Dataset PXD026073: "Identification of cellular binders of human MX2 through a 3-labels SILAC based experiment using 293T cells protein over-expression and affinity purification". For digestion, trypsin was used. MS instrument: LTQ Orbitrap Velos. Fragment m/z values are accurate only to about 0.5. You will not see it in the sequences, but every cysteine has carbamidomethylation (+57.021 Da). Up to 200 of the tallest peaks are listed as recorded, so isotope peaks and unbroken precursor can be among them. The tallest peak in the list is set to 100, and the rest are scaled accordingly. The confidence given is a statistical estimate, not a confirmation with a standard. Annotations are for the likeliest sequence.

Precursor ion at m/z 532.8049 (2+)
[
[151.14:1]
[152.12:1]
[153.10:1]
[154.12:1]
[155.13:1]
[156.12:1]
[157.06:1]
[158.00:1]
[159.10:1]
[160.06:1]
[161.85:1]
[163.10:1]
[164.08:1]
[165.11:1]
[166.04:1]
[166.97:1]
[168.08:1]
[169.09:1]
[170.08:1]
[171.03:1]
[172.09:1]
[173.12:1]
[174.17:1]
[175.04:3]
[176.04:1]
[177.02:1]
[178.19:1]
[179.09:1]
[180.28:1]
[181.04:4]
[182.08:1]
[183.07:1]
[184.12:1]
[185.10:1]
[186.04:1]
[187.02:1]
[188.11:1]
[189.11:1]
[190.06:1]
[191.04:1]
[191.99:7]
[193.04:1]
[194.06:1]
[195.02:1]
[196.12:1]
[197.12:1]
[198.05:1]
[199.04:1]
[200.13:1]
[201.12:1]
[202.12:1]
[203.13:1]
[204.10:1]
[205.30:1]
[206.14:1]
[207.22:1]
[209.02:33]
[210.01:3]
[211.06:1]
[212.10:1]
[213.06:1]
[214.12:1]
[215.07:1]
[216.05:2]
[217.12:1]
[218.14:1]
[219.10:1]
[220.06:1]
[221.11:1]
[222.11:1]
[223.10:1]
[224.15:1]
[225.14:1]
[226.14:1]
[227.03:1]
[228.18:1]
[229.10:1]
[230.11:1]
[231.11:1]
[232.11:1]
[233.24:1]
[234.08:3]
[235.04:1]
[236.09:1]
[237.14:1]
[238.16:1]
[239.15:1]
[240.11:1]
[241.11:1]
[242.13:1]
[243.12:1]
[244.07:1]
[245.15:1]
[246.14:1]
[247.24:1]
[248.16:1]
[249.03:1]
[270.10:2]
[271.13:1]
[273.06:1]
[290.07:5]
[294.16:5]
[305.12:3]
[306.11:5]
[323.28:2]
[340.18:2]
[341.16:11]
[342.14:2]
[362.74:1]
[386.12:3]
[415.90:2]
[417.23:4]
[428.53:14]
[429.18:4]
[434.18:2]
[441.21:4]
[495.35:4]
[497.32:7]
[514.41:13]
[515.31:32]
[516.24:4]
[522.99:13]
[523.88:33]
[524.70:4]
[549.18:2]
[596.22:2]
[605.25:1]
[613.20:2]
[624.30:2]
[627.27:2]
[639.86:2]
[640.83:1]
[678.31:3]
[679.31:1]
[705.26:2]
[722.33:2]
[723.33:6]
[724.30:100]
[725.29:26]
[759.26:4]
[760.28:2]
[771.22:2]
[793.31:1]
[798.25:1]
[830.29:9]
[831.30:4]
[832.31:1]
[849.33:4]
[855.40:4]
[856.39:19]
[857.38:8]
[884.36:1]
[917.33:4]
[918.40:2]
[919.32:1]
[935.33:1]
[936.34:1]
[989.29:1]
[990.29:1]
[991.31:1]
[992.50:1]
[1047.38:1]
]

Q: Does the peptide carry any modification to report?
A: Yes. Modification list: a SILAC label on K3 and a heavy SILAC label on R8.

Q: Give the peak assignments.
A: y5 (724.30) | b2 (209.02) | parent-H2O^2 (523.88) | y5 iso1 (725.29) | y6 (856.39) | y6^2 (428.53) | b3 (341.16) | y6 iso1 (857.38) | y7^2 (497.32) | y3 (441.21) | b3-H2O (323.28)

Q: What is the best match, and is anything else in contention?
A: AHK[Label:2H(4)]PWPYR[Label:13C(6)]
Match confidence: firm

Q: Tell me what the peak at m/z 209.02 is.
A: At m/z 209.02 the ion is b2, which denotes the first 2 residues (AH), charge 1+.

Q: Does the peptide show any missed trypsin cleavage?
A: It has none.

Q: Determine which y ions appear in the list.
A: y3, y5, y6 and y7.